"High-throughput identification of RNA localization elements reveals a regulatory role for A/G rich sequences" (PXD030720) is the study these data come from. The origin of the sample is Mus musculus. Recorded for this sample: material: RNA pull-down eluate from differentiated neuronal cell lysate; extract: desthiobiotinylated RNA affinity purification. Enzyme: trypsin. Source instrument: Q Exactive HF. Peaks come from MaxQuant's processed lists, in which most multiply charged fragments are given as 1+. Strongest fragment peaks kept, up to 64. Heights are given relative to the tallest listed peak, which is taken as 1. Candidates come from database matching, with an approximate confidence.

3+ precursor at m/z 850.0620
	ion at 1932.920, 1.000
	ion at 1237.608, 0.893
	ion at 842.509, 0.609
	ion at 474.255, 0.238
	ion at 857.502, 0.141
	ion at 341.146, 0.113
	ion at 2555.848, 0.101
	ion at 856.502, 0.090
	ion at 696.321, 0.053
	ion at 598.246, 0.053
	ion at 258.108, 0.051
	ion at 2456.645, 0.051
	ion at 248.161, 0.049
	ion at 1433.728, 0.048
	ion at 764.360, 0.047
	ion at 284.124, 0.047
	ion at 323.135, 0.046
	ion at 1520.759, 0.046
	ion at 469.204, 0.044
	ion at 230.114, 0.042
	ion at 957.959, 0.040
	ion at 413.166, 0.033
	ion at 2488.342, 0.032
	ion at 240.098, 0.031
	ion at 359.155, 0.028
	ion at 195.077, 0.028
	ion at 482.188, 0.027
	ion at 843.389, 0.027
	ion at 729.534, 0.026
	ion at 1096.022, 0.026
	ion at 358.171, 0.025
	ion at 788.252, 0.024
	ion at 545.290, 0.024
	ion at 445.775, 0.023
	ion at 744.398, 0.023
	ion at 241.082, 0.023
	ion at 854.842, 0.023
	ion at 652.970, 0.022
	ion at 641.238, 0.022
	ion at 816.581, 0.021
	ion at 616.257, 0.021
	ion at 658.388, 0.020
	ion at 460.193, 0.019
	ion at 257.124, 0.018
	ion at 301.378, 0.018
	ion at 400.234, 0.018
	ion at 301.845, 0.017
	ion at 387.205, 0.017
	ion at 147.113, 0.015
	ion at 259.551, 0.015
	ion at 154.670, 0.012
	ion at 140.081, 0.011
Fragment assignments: 147.113: y1, 248.161: y2, 474.255: y4, 545.290: y5, 1237.608: y11, 1433.728: y13, 1520.759: y14, 1932.920: y18, 359.155: b3, 616.257: b5, 957.959: y18-H2O++, 341.146: b3-H2O, 469.204: b4-H2O, 598.246: b5-H2O, 230.114: internal TQ, 240.098: internal QE-H2O, 257.124: internal QQ, 258.108: internal QE, 284.124: internal EPG, 358.171: internal TQQ, 413.166: internal EPGE
Candidate: ETQQEPGEESPVPSEEHLAPETK
Chance of being right: 0.75
Lower-ranked matches: EQTQEPGEESPVPSEEHLAPETK (confidence 0.15)
Precursor neutral mass: 2547.164 Da